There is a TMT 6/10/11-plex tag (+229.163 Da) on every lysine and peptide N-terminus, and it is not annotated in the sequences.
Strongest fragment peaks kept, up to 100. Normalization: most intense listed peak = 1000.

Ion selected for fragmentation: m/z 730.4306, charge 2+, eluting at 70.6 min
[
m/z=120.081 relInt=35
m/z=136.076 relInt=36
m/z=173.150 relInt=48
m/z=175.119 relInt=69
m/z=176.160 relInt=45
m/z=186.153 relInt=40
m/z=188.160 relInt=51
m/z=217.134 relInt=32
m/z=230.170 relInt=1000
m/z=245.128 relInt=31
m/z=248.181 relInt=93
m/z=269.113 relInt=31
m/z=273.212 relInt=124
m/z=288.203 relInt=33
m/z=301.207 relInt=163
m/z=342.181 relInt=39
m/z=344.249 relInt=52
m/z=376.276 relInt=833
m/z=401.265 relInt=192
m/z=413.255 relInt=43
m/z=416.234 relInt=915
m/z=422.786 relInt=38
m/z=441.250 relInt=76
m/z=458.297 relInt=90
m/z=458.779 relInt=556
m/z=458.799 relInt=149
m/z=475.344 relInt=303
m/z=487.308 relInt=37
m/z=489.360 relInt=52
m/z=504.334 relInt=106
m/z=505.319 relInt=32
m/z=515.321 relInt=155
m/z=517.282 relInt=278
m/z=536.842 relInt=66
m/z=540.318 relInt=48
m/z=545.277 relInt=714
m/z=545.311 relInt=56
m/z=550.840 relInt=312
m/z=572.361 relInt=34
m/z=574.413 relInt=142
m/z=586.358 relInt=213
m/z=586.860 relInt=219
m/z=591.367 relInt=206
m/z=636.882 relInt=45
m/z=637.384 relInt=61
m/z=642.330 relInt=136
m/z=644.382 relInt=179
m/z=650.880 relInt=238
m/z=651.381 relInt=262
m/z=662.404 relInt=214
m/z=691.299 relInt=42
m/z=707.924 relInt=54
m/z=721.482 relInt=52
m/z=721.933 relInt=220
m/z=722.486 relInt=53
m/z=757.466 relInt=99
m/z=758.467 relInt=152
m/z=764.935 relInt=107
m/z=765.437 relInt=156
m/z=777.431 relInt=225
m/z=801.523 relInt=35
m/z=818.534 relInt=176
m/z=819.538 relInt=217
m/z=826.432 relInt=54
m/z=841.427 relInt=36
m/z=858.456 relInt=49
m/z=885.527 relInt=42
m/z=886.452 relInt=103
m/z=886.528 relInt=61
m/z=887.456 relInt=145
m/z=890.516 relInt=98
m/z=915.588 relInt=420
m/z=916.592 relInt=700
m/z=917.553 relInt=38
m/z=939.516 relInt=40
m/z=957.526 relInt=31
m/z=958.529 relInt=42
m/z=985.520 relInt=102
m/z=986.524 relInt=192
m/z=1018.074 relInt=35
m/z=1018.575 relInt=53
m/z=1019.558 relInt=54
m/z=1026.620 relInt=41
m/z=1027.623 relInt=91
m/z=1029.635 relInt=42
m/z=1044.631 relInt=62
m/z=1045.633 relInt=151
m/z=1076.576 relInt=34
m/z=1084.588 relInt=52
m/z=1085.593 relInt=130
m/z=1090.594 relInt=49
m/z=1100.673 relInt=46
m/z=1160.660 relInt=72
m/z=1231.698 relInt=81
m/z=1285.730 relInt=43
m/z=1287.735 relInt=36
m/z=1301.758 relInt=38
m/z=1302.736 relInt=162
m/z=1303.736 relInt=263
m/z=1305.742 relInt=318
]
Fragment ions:
376.276	y1
475.344	y2
574.413	y3
721.482	y4
818.534	y5
915.588	y6
458.297	y6^2
1044.631	y7
301.207	b1
416.234	b2
545.277	b3
642.330	b4
886.452	b6
985.520	b7
1084.588	b8
1026.620	y7-18
273.212	a1
517.282	a3
858.456	a6
957.526	a7
342.181	int(PPF)
441.250	int(PPFV)
540.318	int(PPFVV)
120.081	Imm-F
230.170	tag ion
Top candidate: ADEPPFVVK, probability 99%
Molecular formula: C63[13C]8H112N12[15N]2O18
Theoretical neutral mass: 1458.8488 Da
Matched intensity: 41%
Source protein: DNA topoisomerase 1 (Top1, P30189)
Measured neutral mass: 1458.847 Da

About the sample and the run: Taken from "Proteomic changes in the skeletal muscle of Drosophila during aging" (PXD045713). Material from Drosophila melanogaster was analysed. Sample conditions: run type: fraction series; strain: w1118; material: thorax (skeletal muscle), male; mixed conditions: age 1 week and 8 weeks; fraction: 14. Protein cleavage by trypsin. Mass spectrometer: Orbitrap Fusion. Fragmentation method: HCD.